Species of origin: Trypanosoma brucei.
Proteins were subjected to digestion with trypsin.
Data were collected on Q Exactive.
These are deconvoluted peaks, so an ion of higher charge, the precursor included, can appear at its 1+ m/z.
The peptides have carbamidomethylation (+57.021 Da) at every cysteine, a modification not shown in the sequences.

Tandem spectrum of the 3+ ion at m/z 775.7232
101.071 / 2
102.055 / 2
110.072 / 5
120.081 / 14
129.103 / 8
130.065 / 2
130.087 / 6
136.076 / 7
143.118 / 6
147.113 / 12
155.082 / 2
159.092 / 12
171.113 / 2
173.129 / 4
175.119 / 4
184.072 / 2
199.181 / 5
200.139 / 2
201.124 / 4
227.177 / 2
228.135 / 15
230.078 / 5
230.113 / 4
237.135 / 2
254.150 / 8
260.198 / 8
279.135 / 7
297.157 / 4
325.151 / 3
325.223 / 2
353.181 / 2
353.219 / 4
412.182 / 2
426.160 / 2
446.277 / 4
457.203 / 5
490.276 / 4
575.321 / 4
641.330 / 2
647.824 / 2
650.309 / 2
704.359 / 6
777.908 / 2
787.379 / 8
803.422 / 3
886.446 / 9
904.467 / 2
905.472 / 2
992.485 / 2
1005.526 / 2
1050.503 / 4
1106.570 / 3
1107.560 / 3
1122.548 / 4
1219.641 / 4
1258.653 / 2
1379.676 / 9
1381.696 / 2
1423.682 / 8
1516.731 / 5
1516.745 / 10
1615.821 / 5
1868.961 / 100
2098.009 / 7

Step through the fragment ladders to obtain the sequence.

The precursor at m/z 775.7232 with charge 3+ has a neutral mass of 2324.148 Da.

Here is the y series, read from the C-terminus and starting from water plus a proton (19.018):
y1 147.113: +128.095 = K
y2 260.198: +113.085 = L/I
y3 446.277: +186.079 = W
y4 575.321: +129.044 = E
y5 704.359: +129.038 = E
y6 803.422: +99.063 = V
y7 904.467: +101.045 = T
y8 1005.526: +101.059 = T
y9 1106.570: +101.044 = T
y10 1219.641: +113.071 = L/I
y11 1379.676: +160.035 = C(+57.02)
y12 1516.745: +137.069 = H
y13 1615.821: +99.076 = V
y ion 1868.961: +253.140 = a gap that could be P + R
The gap from the last y ion to the whole peptide (MH+) is 456.19, which corresponds to a gap (residues unknown)

Starting from a proton (1.007), the b series reads from the N-terminus:
b ion 228.135: +227.128 = a gap that could be A + R, or L/I + N, or Q + V
b ion 457.203: +229.068 = a gap that could be D + N

Sequence with mass gaps: [gap 227.128][gap 229.068][gap 253.140]VHCLTTTVEEWLK. Leu and Ile weigh the same, so both are written L.

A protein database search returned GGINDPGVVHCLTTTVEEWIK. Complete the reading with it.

GGI accounts for the 227.128 gap (calc. 227.127).
ND accounts for the 229.068 gap (calc. 229.070).
PGV accounts for the 253.140 gap (calc. 253.143).
Its calculated mass is 2324.147 Da, and the precursor gives 2324.148.

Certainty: 99%
Identified fragments: y16 (1868.961), b3 (228.135), imm. W (159.092), y1 (147.113), y12 (1516.745), y11 (1379.676), y15^2 (886.446), y1-H2O (129.103), int(PGV) (254.150), y2 (260.198), y18 (2098.009), y1-NH3 (130.087), int(GI-CO) (143.118), y5 (704.359), imm. H (110.072), b5 (457.203), int(ND) (230.078), y13 (1615.821), y3 (446.277), y10 (1219.641), int(TV) (201.124), y4 (575.321), int(PGVVH) (490.276), int(PGVV) (353.219), int(TV-CO) (173.129), b4-NH3 (325.151), y9 (1106.570), y6 (803.422), imm. E (102.055), a3 (200.139), int(PGVVHC) (650.309), y8 (1005.526), int(GI) (171.113), int(PG) (155.082), y17^2 (992.485), y7 (904.467), int(VH) (237.135)